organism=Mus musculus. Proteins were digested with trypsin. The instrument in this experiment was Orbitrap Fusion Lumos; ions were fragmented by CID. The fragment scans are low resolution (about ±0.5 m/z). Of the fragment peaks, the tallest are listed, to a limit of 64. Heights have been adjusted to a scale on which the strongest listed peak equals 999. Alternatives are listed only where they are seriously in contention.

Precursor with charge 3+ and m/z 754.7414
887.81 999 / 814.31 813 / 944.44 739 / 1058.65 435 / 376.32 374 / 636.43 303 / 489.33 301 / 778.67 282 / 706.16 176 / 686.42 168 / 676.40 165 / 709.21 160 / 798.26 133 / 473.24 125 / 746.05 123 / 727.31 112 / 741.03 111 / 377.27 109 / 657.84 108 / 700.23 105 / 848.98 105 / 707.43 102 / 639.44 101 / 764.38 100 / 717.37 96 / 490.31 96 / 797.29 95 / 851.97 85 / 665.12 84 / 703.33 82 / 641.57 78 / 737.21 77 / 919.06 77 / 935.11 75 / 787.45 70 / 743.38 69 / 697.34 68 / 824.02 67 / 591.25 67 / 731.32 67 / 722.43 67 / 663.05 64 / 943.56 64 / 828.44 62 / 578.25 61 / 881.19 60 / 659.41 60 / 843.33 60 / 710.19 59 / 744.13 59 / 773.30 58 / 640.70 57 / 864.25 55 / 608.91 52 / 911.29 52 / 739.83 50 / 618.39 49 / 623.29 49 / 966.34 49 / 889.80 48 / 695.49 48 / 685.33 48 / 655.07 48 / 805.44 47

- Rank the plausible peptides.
  [+229.1629]-TSEYSPASLDAFGAFLK[+229.1629]
Estimated confidence: 99%

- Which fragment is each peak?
  376.32  y(1) +K[+229.1629]
489.33  y(2) +L
636.43  y(3) +F
707.43  y(4) +A
764.38  y(5) +G
797.29  b(5)
778.67  b(13)^2
814.31  b(14)^2 +A
887.81  b(15)^2 +F
944.44  b(16)^2 +L
618.39  y(3)-H2O
741.03  b(12)-H2O^2
377.27  y(1) M+1
490.31  y(2) M+1